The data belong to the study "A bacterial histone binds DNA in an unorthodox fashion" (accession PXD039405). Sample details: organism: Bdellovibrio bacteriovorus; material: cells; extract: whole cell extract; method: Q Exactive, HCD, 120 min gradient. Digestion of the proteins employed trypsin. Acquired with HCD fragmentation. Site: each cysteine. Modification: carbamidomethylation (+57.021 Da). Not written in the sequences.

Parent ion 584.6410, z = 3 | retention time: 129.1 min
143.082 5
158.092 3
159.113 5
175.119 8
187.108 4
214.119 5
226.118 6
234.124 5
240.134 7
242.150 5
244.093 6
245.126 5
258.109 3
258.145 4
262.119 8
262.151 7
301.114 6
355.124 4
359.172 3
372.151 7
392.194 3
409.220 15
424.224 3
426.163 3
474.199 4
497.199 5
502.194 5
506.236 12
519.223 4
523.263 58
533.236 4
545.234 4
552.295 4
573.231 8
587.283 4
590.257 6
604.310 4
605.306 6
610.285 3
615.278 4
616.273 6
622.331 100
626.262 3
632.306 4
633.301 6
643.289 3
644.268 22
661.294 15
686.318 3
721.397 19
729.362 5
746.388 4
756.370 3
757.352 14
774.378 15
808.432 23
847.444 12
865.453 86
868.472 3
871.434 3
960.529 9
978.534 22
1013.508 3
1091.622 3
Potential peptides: {"AAFNEGAILGSVVNFSR": "near certain"}
Monoisotopic mass: 1750.9002 Da | Explained intensity: 87% | Bond coverage: 13 of 16 | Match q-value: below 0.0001 | Species: Bdellovibrio bacteriovorus | Precursor neutral mass: 1750.901 Da
Explained peaks: b2 (143.082) | y1-17 (158.092) | int. SV-28 (159.113) | y1 (175.119) | int. SV (187.108) | int. VN (214.119) | int. FN-28 (234.124) | int. LGS-18 (240.134) | int. GAI (242.150) | int. NE (244.093) | y2-17 (245.126) | int. EGA (258.109) | int. LGS (258.145) | int. FN (262.119) | y2 (262.151) | int. NEG (301.114) | int. NEGA (372.151) | y3-17 (392.194) | y3 (409.220) | y8-18^2 (424.224) | y4-17 (506.236) | y4 (523.263) | b5 (533.236) | b6-17 (573.231) | b6 (590.257) | y5-17 (605.306) | y5 (622.331) | a7 (633.301) | b7-18 (643.289) | b7-17 (644.268) | b7 (661.294) | y6 (721.397) | a8 (746.388) | b8-18 (756.370) | b8-17 (757.352) | b8 (774.378) | y7 (808.432) | y8-18 (847.444) | y8 (865.453) | y9-18 (960.529) | y9 (978.534) | b11-18 (1013.508) | y10 (1091.622)